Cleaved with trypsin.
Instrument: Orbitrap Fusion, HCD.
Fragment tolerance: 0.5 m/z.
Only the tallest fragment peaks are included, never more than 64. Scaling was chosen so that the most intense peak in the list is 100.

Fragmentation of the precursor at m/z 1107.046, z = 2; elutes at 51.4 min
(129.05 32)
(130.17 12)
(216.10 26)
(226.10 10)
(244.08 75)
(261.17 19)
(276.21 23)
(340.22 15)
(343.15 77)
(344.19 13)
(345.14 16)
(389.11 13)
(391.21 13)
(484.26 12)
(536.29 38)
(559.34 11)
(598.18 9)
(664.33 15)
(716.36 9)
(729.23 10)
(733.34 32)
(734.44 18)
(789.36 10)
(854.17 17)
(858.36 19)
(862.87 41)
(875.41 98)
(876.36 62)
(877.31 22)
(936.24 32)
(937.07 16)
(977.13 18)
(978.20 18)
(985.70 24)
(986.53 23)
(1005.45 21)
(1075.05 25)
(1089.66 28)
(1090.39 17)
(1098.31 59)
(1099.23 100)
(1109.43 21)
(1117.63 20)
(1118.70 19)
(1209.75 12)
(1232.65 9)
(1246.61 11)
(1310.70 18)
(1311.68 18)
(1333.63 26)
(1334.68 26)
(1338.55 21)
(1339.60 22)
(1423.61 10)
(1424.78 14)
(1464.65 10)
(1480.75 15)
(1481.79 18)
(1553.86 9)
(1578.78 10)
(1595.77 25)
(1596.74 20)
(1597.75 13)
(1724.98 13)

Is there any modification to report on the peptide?
No, there is none to report.

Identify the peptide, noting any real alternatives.
NEVFKDFSELEPNKFQNK
Estimated probability: 0.99
Also possible: none found

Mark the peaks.
m/z 129.05: y(1)-H2O+
m/z 216.10: a(2)+
m/z 226.10: b(2)-H2O+
m/z 244.08: b(2)+
m/z 261.17: y(2)+
m/z 343.15: b(3)+
m/z 389.11: y(3)+
m/z 536.29: y(4)+
m/z 559.34: y(9)++
m/z 664.33: y(5)+
m/z 716.36: b(6)-NH3+
m/z 733.34: b(6)+
m/z 734.44: b(6)+ iso1
m/z 858.36: y(7)-NH3+
m/z 862.87: y(14)++
m/z 875.41: y(7)+
m/z 876.36: y(7)+ iso1
m/z 936.24: y(15)++
m/z 985.70: y(16)++
m/z 1098.31: parent-H2O++
m/z 1117.63: y(9)+
m/z 1246.61: y(10)+
m/z 1333.63: y(11)+
m/z 1334.68: y(11)+ iso1
m/z 1338.55: b(11)+
m/z 1480.75: y(12)+
m/z 1578.78: y(13)-NH3+
m/z 1595.77: y(13)+
m/z 1596.74: y(13)+ iso1

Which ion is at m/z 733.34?
You are looking at b(6)+ at m/z 733.34, which corresponds to the first 6 residues (NEVFKD), charge 1+.